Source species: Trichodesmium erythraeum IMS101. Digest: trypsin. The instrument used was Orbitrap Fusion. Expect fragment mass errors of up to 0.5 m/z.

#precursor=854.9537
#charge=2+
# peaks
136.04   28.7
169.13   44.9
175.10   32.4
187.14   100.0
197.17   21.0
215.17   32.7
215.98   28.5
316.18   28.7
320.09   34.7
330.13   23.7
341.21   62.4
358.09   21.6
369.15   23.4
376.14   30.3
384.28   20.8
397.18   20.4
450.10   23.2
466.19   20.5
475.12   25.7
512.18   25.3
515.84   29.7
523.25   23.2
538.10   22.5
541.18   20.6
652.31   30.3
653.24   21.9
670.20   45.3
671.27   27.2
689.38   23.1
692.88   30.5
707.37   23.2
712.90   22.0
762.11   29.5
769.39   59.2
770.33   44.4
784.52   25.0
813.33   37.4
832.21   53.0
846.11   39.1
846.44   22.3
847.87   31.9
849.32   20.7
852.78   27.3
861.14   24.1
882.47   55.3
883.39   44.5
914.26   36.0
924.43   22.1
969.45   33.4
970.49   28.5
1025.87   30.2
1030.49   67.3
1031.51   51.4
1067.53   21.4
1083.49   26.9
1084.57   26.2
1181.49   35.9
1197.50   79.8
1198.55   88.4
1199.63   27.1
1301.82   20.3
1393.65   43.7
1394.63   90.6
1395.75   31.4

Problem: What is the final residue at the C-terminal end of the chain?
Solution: The residue is arginine (R).

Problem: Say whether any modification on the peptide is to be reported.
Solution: No.

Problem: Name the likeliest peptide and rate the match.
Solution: TITPVNNSIVFFNSR
How sure: very strong

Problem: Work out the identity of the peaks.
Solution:
  175.10 y1
  187.14 a2
  197.17 b2-H2O
  215.17 b2
  316.18 b3
  358.09 y3-H2O
  376.14 y3
  512.18 b5
  523.25 y4
  670.20 y5
  769.39 y6
  846.11 precursor-H2O 2+
  882.47 y7
  969.45 y8
  1083.49 y9
  1197.50 y10
  1393.65 y12

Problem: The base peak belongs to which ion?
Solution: The peak at m/z 187.14 is assigned to a2, which represents the first 2 residues (TI), charge 1+, minus CO.